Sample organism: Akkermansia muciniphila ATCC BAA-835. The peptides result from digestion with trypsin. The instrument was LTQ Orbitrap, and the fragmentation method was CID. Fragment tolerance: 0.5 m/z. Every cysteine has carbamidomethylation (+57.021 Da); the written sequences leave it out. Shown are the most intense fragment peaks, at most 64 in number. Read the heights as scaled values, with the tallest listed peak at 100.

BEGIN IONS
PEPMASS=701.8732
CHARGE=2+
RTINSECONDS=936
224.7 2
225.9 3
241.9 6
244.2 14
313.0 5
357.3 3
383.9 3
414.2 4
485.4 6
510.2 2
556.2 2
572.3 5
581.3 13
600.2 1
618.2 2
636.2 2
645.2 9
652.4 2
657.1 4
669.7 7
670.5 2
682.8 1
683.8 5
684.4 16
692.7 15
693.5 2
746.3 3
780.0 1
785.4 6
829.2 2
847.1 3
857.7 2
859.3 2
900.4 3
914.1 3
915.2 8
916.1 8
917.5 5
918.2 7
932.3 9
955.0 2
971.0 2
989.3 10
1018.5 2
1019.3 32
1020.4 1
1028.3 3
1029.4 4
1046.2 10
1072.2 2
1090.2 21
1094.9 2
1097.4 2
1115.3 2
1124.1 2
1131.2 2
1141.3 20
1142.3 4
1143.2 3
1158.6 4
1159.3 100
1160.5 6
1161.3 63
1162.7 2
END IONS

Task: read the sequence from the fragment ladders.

The precursor appears at m/z 701.8732 with charge 2+; its neutral mass is 1401.732 Da.

y-ion ladder, read starting at the C-terminus, from H2O plus a proton (19.018):
y2 244.2: +225.2 = possibly K/Q + P
y4 414.2: +170.0 = possibly A + V, or G + L/I
y6 556.2: +142.0 = possibly A + A
y7 657.1: +100.9 = T
y8 785.4: +128.3 = K/Q
y9 932.3: +146.9 = possibly F, or M(+15.99)
y10 1019.3: +87.0 = S
y11 1090.2: +70.9 = A
y12 1161.3: +71.1 = A
Intact peptide (MH+) less the final y ion: 241.4 = possibly K/Q + L/I

b fragments, read from the N-terminus, starting with one proton (1.007):
b2 241.9: +240.9 = possibly K/Q + L/I
b3 313.0: +71.1 = A
b4 383.9: +70.9 = A
b(n) 746.3: +362.4 = unidentified residues
b(n) 847.1: +100.8 = T
b(n) 918.2: +71.1 = A
b(n) 989.3: +71.1 = A
b(n) 1046.2: +56.9 = G
b(n) 1159.3: +113.1 = L/I
Gap between the last b ion and the whole peptide (MH+, less water): 225.4 = possibly K/Q + P

Sequence with mass gaps: [gap 240.9]AAS[gap 146.9](K/Q)TAAGL[gap 225.2]. Any L could be I.

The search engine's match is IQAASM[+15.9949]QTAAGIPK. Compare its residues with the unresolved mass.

- IQ: calculated 241.143, observed 240.9
- M[+15.9949]: calculated 147.035, observed 146.9
- PK: calculated 225.148, observed 225.2
Calculated mass 1401.729 Da; observed 1401.732 Da.

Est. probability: 99%
What each peak is: y2 244.2, y4 414.2, y6 556.2, y7 657.1, y8 785.4, y9 932.3, y10 1019.3, y11 1090.2, y12 1161.3, y12++ 581.3, y13++ 645.2, b2 241.9, b3 313.0, b4 383.9, b7 746.3, b8 847.1, b9 918.2, b10 989.3, b11 1046.2, b12 1159.3, y2-H2O 225.9, y9-NH3 915.2, b9-H2O 900.4, b11-H2O 1028.3, b11-NH3 1029.4, b12-H2O 1141.3, parent-H2O++ 692.7, y10 isotope 1020.4